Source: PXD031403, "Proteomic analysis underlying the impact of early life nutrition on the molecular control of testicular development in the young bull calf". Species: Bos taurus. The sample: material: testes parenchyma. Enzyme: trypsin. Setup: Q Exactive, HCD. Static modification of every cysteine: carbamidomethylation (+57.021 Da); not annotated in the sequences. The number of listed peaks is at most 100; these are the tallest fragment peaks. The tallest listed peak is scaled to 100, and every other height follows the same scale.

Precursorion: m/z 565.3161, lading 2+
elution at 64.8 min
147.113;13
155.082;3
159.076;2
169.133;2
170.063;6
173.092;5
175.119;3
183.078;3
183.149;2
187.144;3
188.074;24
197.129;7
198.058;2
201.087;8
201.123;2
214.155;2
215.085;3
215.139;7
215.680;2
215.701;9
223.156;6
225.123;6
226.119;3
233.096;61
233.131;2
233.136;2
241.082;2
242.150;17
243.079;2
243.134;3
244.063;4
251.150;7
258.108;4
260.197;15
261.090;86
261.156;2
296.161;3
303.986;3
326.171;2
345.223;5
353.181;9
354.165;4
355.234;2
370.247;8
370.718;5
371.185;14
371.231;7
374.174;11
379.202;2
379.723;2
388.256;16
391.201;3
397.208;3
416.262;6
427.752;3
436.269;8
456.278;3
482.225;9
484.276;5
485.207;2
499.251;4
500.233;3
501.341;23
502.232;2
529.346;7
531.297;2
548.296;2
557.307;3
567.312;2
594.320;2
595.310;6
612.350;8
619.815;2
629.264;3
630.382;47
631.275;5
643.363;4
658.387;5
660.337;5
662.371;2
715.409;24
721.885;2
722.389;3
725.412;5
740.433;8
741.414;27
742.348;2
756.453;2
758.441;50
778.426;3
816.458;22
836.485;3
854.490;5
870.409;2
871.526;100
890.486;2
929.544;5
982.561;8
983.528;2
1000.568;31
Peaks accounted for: {"175.119": "y_1", "345.223": "y_3", "416.262": "y_4", "529.346": "y_5", "658.387": "y_6", "715.409": "y_7", "816.458": "y_8", "929.544": "y_9", "201.087": "b_2", "982.561": "y_10-H2O", "183.078": "b_2-H2O", "296.161": "b_3-H2O", "397.208": "b_4-H2O", "173.092": "a_2"}
Putative IDs:
#1 EALTGELAGLR, probability 99%
PTMs: none
Formula: C48H84N14O17
Precursor error: +3.3 ppm
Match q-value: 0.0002
Protein match: Ciliary rootlet coiled-coil, rootletin (CROCC, E1BBS9)
Species: Bos taurus
Likely interfering peptide: MELQEIQLK (2+, m/z 566.31): y_1 147.113, y_2 260.197, b_2 261.090, b_3 374.174, y_3 388.256, y_4 501.341, b_4 502.232, y_5 630.382, b_5 631.275, y_6 758.441, y_7 871.526, y_8 1000.568